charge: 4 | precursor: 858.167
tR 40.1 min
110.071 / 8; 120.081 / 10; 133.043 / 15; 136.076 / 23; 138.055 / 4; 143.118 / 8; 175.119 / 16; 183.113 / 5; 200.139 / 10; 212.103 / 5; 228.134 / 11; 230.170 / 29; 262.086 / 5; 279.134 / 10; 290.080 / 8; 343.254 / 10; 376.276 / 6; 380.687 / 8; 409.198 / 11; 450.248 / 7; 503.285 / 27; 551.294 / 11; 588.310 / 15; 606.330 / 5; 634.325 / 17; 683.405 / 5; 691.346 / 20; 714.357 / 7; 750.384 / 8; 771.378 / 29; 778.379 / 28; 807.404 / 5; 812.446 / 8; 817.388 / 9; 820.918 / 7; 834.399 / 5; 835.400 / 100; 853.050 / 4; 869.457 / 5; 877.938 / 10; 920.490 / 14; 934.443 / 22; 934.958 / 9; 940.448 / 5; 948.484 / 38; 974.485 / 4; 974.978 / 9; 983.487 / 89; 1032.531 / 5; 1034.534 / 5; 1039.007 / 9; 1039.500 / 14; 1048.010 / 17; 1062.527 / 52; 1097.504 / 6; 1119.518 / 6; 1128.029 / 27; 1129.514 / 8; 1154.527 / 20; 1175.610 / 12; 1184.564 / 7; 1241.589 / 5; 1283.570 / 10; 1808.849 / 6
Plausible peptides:
1) [TMT6plex]-LC[Carbamidomethyl]MGSGLNLC[Carbamidomethyl]EPNNK[TMT6plex]EGYYGYTGAFR (99%)
Modified residues: a TMT 6/10/11-plex tag on the N-terminus, carbamidomethylation on C2, carbamidomethylation on C10 and a TMT 6/10/11-plex tag on K15
Bonds covered: 23 of 25
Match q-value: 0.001
From protein: Serotransferrin (TF, P02787)
Residues: 516-541
Protein's organism: Homo sapiens
Observed mass: 3428.639 Da
Ions assigned: y1+ = 175.119; y4+ = 450.248; y5+ = 551.294; y6+ = 714.357; y7+ = 771.378; y8+ = 934.443; y9+ = 1097.504; y10+ = 1154.527; y11+ = 1283.570; y12++ = 820.918; y13++ = 877.938; y14++ = 934.958; y15++ = 983.487; y16++ = 1048.010; y17++ = 1128.029; y18++ = 1184.564; y19++ = 1241.589; b1+ = 343.254; b2+ = 503.285; b3+ = 634.325; b4+ = 691.346; b5+ = 778.379; b6+ = 835.400; b7+ = 948.484; b8+ = 1062.527; b9+ = 1175.610; y15-H2O++ = 974.485; y15-NH3++ = 974.978; y16-H2O++ = 1039.007; y16-NH3++ = 1039.500; y17-NH3++ = 1119.518; b6-H2O+ = 817.388; a3+ = 606.330; a5+ = 750.384; a6+ = 807.404; a7+ = 920.490; a8+ = 1034.534; int. LN-CO = 200.139; int. PN = 212.103; int. LN = 228.134; int. C[Carbamidomethyl]E-CO = 262.086; int. C[Carbamidomethyl]E = 290.080; int. PNNK[TMT6plex] = 683.405; int. PNNK[TMT6plex]E = 812.446; imm F = 120.081; imm C(cam) = 133.043; imm Y = 136.076; cleaved tag = 230.170

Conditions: Organism: Homo sapiens. The protease used was trypsin. Spectra from Orbitrap Exploris 480, fragmentation method HCD.